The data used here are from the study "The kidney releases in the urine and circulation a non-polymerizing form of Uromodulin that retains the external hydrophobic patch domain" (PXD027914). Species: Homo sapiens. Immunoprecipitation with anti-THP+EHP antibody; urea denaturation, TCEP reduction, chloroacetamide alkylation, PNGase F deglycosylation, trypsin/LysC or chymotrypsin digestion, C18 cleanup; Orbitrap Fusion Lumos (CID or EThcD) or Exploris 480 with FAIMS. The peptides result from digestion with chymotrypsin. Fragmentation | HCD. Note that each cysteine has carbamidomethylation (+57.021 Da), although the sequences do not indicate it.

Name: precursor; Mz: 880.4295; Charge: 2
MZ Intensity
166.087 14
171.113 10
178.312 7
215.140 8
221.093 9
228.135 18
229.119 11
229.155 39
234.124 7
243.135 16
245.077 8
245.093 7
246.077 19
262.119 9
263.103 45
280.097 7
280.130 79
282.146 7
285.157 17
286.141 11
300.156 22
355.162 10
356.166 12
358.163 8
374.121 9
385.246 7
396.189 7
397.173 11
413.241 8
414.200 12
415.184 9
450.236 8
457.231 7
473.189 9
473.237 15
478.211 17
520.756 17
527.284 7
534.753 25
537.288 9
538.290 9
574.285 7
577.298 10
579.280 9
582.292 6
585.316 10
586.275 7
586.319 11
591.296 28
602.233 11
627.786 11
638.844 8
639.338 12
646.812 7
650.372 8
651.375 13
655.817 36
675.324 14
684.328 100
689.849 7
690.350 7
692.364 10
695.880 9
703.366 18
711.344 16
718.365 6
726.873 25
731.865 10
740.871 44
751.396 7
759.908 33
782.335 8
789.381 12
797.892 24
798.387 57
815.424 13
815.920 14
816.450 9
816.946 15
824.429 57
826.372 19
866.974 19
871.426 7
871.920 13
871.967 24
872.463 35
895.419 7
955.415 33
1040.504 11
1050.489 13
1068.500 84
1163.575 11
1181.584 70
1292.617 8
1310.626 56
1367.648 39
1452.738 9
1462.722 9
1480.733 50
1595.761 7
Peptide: GTKADTHDEILEGLNF (almost certain, 99%)
Modifications: none
Chemical formula: C76H118N20O28
Calculated monoisotopic mass: 1758.8424 Da
Mass error: +1.1 ppm
Bonds covered: 11 of 15
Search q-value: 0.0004
Source protein: Alpha-1-antitrypsin (SERPINA1, P01009)
Residues: 91-106
Organism: Homo sapiens
Observed mass: 1758.844 Da
Peak assignments: 166.09 [y1], 280.13 [y2], 450.24 [y4], 579.28 [y5], 692.36 [y6], 473.24 [b5], 574.29 [b6], 711.34 [b7], 826.37 [b8], 955.42 [b9], 478.21 [b9++], 1068.50 [b10], 534.75 [b10++], 1181.58 [b11], 591.30 [b11++], 1310.63 [b12], 655.82 [b12++], 1367.65 [b13], 684.33 [b13++], 1480.73 [b14], 740.87 [b14++], 797.89 [b15++], 262.12 [y2-H2O], 263.10 [y2-NH3], 1050.49 [b10-H2O], 1163.58 [b11-H2O], 582.29 [b11-H2O++], 1292.62 [b12-H2O], 646.81 [b12-H2O++], 1462.72 [b14-H2O], 731.87 [b14-H2O++], 789.38 [b15-NH3++], 1040.50 [a10], 1452.74 [a14], 871.43 [prec-H2O++], 871.92 [prec-NH3++], 171.11 [int. GL], 215.14 [int. EI-CO], 228.14 [int. LN], 243.14 [int. EI], 245.08 [int. DE], 282.15 [int. LEG-H2O], 285.16 [int. GLN], 300.16 [int. LEG], 358.16 [int. DEI], 413.24 [int. ILEG], 414.20 [int. EGLN]